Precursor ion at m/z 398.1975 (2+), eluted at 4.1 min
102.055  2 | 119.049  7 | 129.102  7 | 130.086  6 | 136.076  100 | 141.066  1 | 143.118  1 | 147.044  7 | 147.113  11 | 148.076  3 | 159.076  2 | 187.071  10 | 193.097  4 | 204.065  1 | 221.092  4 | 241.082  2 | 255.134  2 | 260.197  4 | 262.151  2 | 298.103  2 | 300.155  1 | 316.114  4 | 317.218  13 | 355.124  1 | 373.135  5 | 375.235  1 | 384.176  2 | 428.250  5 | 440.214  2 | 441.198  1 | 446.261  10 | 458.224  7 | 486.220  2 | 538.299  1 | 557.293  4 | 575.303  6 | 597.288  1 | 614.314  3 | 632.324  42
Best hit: YGEEGLK
Estimated probability: 99%
Theoretical neutral mass: 794.3810 Da
Intensity explained: 85%
Backbone bonds with an ion: 6 of 6
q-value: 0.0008
Precursor neutral mass: 794.380 Da
Order taken from the database: none
Assigned peaks: 147.113 y1 | 260.197 y2 | 317.218 y3 | 446.261 y4 | 575.303 y5 | 632.324 y6 | 221.092 b2 | 129.102 y1-H2O | 130.086 y1-NH3 | 428.250 y4-H2O | 557.293 y5-H2O | 614.314 y6-H2O | 193.097 a2 | 159.076 internal GE-CO | 187.071 internal GE | 298.103 internal GEE-H2O | 300.155 internal EGL | 316.114 internal GEE | 373.135 internal GEEG | 102.055 E immonium | 136.076 Y immonium

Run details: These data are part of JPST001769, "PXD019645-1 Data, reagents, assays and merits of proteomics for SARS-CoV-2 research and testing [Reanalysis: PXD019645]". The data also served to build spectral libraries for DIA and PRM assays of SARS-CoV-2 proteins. The proteins had been digested by trypsin. The instrument used was Orbitrap Fusion Lumos.